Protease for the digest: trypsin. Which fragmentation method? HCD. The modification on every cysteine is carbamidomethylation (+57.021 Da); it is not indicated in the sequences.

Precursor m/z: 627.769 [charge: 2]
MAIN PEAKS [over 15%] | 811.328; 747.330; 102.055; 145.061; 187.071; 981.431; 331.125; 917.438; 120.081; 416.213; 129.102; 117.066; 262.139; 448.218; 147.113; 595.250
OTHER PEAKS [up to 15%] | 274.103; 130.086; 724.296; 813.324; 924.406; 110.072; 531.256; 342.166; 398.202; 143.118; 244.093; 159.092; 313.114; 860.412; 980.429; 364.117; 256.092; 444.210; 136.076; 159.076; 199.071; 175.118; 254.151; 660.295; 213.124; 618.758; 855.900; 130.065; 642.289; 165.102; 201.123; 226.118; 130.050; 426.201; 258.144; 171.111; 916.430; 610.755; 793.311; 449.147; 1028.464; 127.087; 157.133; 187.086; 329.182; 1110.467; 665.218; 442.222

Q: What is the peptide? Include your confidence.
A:
- SGEGISEM[Oxidation]WDK (99%)

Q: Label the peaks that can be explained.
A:
| m/z | ion |
|---|---|
| 102.055 | imm. E |
| 117.066 | a2 |
| 129.102 | y1-H2O |
| 130.086 | y1-NH3 |
| 143.118 | int GI-CO |
| 145.061 | b2 |
| 147.113 | y1 |
| 159.076 | int GE-CO |
| 159.092 | imm. W |
| 171.111 | int GI |
| 187.071 | int GE |
| 201.123 | int IS |
| 244.093 | int GEG |
| 256.092 | b3-H2O |
| 258.144 | int GIS |
| 262.139 | y2 |
| 274.103 | b3 |
| 313.114 | b4-H2O |
| 331.125 | b4 |
| 364.117 | int SEM[Oxidation] |
| 416.213 | a5 |
| 426.201 | b5-H2O |
| 444.210 | b5 |
| 448.218 | y3 |
| 449.147 | int M[Oxidation]WD |
| 531.256 | y4-CH4SO |
| 595.250 | y4 |
| 618.758 | precursor-H2O 2+ |
| 660.295 | y5-CH4SO |
| 724.296 | y5 |
| 747.330 | y6-CH4SO |
| 793.311 | y6-H2O |
| 811.328 | y6 |
| 860.412 | y7-CH4SO |
| 917.438 | y8-CH4SO |
| 924.406 | y7 |
| 981.431 | y8 |
| 1110.467 | y9 |

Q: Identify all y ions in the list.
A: y1, y2, y3, y4, y5, y6, y7, y8 and y9.